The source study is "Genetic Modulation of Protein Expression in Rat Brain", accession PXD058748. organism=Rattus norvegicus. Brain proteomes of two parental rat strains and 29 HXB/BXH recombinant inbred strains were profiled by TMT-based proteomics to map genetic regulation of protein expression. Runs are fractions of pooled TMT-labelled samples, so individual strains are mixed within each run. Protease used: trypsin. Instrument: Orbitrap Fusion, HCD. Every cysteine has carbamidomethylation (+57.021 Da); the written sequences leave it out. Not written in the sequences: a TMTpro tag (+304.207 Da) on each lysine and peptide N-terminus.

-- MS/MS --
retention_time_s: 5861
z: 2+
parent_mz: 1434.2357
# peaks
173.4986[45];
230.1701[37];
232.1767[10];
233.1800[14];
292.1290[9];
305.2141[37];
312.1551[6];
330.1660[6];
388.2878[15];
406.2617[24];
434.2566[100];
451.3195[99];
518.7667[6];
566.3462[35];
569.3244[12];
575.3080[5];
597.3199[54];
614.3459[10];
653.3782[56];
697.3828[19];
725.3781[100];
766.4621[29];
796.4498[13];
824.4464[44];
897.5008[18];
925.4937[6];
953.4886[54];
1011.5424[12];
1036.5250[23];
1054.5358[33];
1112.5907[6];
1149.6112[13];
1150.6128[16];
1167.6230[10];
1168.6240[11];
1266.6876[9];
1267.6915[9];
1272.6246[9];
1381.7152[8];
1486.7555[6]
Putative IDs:
  EYQVETIVDTLCTNMLSDK | 99%
PTMs: only the fixed ones | Intensity explained: 86% | Bond coverage: 17 of 18 | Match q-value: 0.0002 | Protein's organism: Rattus norvegicus | Precursor neutral mass: 2866.457 Da | Residues whose order the peaks leave open: T10-L11
What each peak is: 292.1290 (YQ internal); 305.2141 (cleaved tag); 312.1551 (VET-H2O internal); 330.1660 (VET internal); 406.2617 (a1); 434.2566 (b1); 451.3195 (y1); 566.3462 (y2); 569.3244 (a2); 597.3199 (b2); 653.3782 (y3); 697.3828 (a3); 725.3781 (b3); 766.4621 (y4); 796.4498 (a4); 824.4464 (b4); 897.5008 (y5); 925.4937 (a5); 953.4886 (b5); 1011.5424 (y6); 1036.5250 (b6-H2O); 1054.5358 (b6); 1112.5907 (y7); 1149.6112 (b7-H2O); 1150.6128 (b7-H2O isotope); 1167.6230 (b7); 1168.6240 (b7 isotope); 1266.6876 (b8); 1267.6915 (b8 isotope); 1272.6246 (y8); 1381.7152 (b9); 1486.7555 (y10)